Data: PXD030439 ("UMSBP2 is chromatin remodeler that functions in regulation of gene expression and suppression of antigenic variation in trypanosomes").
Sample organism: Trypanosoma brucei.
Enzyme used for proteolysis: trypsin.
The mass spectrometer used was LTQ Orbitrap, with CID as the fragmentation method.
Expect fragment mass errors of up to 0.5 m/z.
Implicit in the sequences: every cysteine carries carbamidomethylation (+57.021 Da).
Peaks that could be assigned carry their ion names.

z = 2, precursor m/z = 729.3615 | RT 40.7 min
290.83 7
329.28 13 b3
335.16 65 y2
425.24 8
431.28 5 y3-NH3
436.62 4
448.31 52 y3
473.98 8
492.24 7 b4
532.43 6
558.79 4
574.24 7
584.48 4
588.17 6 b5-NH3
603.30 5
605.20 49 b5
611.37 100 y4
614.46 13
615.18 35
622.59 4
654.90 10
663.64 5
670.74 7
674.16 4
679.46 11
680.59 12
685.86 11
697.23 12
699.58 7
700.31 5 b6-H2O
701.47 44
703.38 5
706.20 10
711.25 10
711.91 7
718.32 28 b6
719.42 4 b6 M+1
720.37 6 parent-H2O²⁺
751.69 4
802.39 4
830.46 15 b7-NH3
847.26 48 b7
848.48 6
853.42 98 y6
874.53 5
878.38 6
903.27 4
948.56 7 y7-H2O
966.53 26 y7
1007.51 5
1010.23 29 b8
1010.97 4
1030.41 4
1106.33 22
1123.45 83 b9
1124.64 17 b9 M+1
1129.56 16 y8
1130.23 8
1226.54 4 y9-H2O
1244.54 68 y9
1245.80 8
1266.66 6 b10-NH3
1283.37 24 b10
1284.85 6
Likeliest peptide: NVDYLLEYLCR
Confidence: 99%
Calculated monoisotopic mass: 1456.7021 Da | Share of listed intensity explained: 69% | Backbone bonds with an ion: 9 of 10 | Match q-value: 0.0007 | Protein match: protein-synthesizing GTPase (Tb11.01.4830, Q382L1) | Residues: 238-248 | Species: Trypanosoma brucei | Order not fixed by the main ion series: N1-V2